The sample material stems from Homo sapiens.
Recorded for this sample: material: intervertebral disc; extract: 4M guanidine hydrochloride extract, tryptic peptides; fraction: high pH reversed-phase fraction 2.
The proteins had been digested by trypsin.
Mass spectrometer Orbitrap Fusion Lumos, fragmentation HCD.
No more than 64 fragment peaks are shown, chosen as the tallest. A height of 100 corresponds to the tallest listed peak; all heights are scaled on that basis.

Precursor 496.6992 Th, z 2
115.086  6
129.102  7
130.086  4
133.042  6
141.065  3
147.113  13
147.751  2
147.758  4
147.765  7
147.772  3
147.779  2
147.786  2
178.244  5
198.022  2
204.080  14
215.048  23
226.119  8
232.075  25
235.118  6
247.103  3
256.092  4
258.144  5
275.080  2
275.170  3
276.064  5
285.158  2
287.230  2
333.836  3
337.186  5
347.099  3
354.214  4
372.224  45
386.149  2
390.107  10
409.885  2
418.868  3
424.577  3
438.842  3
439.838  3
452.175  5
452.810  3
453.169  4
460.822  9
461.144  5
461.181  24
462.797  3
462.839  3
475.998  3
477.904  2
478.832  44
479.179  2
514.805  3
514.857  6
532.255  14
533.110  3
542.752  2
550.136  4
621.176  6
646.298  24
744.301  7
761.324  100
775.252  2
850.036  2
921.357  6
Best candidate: AC[+57.0215]DNC[+57.0215]PQK - 99%
PTMs: carbamidomethylation on C2 and carbamidomethylation on C5
Chemical formula: C37H61N13O15S2
Theoretical neutral mass: 991.3852 Da
Mass error: -1.3 ppm
Explained intensity: 65%
Protein: Cartilage oligomeric matrix protein (COMP, P49747)
Protein's organism: Homo sapiens
Observed mass: 991.384 Da
Order taken from the database: none
Peak identities: 147.113 y1; 275.170 y2; 372.224 y3; 532.255 y4; 646.298 y5; 761.324 y6; 921.357 y7; 461.181 y7²⁺; 232.075 b2; 347.099 b3; 461.144 b4; 621.176 b5; 129.102 y1-H2O; 130.086 y1-NH3; 258.144 y2-NH3; 354.214 y3-H2O; 744.301 y6-NH3; 452.175 y7-H2O²⁺; 204.080 a2; 226.119 int. PQ; 275.080 int. NC[+57.0215]; 276.064 int. C[+57.0215]D; 386.149 int. C[+57.0215]PQ; 390.107 int. C[+57.0215]DN; 550.136 int. C[+57.0215]DNC[+57.0215]; 133.042 imm C(cam)